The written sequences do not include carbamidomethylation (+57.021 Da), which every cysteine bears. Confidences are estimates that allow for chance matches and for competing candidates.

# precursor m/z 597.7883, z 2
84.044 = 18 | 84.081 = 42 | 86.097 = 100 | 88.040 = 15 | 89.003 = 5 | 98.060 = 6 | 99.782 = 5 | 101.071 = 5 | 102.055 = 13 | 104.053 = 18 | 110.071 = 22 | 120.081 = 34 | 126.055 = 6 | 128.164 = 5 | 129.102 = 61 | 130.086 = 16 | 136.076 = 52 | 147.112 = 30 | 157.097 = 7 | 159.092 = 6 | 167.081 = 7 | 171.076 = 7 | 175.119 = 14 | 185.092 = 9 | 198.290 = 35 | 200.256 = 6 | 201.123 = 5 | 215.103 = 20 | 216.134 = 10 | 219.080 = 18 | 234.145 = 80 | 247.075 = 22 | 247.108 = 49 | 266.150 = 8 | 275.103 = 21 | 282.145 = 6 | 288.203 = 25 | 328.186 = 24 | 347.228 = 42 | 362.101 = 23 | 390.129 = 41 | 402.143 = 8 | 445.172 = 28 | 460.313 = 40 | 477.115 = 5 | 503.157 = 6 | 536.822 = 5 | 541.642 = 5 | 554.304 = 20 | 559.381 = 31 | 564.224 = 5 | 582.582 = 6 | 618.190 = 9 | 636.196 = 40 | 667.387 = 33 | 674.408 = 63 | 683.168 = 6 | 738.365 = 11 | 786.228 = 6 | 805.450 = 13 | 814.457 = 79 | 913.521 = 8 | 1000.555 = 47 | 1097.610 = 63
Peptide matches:
- [Gln->pyro-Glu]-QYDMDVLLSK, firm, 99%
PTMs: cyclisation to pyroglutamate on the N-terminus
Formula: C53H83N11O18S
Calculated monoisotopic mass: 1193.5638 Da
Matched intensity: 62%
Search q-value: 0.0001
Protein: Putative thioredoxin-like protein (G4VMK4)
Species: Schistosoma mansoni
Order not shown by the fragments: Q1-Y2
Ions assigned: [(84.044, "a1"), (84.081, "immonium K-NH3"), (86.097, "immonium L/I"), (88.040, "immonium D"), (101.071, "immonium Q"), (104.053, "immonium M"), (129.102, "y1-H2O"), (130.086, "y1-NH3"), (136.076, "immonium Y"), (147.112, "y1"), (201.123, "internal LS"), (215.103, "internal DV"), (216.134, "y2-H2O"), (219.080, "internal DM-CO"), (234.145, "y2"), (247.075, "internal DM"), (247.108, "a2"), (275.103, "b2"), (328.186, "internal DVL"), (347.228, "y3"), (362.101, "internal DMD"), (390.129, "b3"), (460.313, "y4"), (503.157, "b4-H2O"), (559.381, "y5"), (618.190, "b5-H2O"), (636.196, "b5"), (674.408, "y6"), (805.450, "y7")]

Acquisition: Derived from Schistosoma mansoni. Sample details: material: esophageal fragment; time: adult, 45 days after mouse infection. Enzyme: trypsin.